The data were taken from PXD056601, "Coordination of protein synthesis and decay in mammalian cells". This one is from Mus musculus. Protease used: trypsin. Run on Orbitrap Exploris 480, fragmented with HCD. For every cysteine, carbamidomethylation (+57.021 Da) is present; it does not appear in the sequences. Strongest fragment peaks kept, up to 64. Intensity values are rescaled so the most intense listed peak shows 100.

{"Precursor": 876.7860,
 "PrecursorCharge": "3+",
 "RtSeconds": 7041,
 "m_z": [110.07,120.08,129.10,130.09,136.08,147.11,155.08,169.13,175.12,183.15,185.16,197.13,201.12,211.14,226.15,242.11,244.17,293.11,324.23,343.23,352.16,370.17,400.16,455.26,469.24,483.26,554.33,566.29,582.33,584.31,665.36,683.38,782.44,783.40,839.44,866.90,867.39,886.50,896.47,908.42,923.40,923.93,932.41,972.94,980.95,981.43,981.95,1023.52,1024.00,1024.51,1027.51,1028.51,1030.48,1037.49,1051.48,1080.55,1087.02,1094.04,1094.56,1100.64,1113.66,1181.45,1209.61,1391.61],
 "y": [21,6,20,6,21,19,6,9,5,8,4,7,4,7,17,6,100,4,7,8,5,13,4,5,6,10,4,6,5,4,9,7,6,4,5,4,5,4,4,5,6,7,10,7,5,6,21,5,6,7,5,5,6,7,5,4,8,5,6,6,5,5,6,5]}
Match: VPGSQLTVGYMEEHGFTEPILVPK
Probability: 98%
Alternatives: none
Elemental formula: C120H186N28O36S | Theoretical neutral mass: 2627.3305 Da | Precursor mass error: +2.1 ppm | Explained intensity: 72% | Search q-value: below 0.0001 | From protein: Lysine-specific demethylase PHF2 (Phf2, Q9WTU0) | Protein positions: 108-131 | Species: Mus musculus | Measured neutral mass: 2627.336 Da | Order not shown by the fragments: V1-P2, G3-Q5, G9-H14, G15-F16, T17-E18
Peak assignments:
  147.11 y1
  244.17 y2
  343.23 y3
  1100.64 y10
  1024.00 y18(2+)
  1080.55 y19(2+)
  197.13 b2
  469.24 b5
  582.33 b6
  683.38 b7
  782.44 b8
  866.90 b16(2+)
  981.95 b18(2+)
  1030.48 b19(2+)
  1087.02 b20(2+)
  129.10 y1-18
  130.09 y1-17
  665.36 b7-18
  908.42 b17-18(2+)
  972.94 b18-18(2+)
  169.13 a2
  226.15 a3
  554.33 a6
  155.08 internal PG
  183.15 internal PI-28
  201.12 internal TV
  211.14 internal PI
  242.11 internal PGS
  324.23 internal PIL
  370.17 internal PGSQ
  483.26 internal PGSQL
  110.07 imm H
  120.08 imm F
  136.08 imm Y